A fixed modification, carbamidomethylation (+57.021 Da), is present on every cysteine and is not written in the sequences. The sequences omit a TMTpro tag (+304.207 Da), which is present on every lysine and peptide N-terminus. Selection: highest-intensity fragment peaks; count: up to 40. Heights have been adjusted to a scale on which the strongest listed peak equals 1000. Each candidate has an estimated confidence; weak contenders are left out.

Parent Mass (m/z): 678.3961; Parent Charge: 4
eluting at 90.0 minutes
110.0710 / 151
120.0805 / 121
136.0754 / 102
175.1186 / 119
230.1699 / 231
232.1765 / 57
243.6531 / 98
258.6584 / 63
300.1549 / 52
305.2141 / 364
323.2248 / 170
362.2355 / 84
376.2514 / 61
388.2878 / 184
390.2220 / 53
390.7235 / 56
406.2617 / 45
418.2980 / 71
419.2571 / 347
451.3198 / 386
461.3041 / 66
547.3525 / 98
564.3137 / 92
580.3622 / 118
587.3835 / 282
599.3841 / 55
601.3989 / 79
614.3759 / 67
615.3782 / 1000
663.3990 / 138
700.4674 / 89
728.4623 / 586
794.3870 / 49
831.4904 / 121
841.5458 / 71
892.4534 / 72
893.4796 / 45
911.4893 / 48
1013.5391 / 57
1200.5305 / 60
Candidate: GGPVILADEIKNPAM[Oxidation]EK (confidence 0.90)
Modifications: oxidation on M15 | Matched intensity: 62% | Backbone bonds with an ion: 7 of 16 | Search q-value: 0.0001 | Protein match: Arfaptin-1 (Arfip1, G5E8V9) | Position in protein: 108-124 | Taxon: Mus musculus | Neutral mass: 2709.555 Da | Stretches of unproven order: P3-V4, A7-M15
Interpreted peaks: 300.15 = int(LAD); 305.21 = cleaved tag; 362.24 = b(1); 419.26 = b(2); 451.32 = y(1); 547.35 = int(KN); 580.36 = y(2); 587.38 = a(4); 615.38 = b(4); 663.40 = y(3)-64; 700.47 = a(5); 728.46 = b(5); 831.49 = y(5)-64; 841.55 = b(6)

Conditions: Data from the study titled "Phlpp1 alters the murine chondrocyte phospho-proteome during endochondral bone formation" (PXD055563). The sample is from Mus musculus. Experimental condition: material: chondrocytes; extract: total protein (unenriched); fraction: 07. The proteins underwent trypsin digestion. The experiment used Orbitrap Fusion Lumos as its mass spectrometer.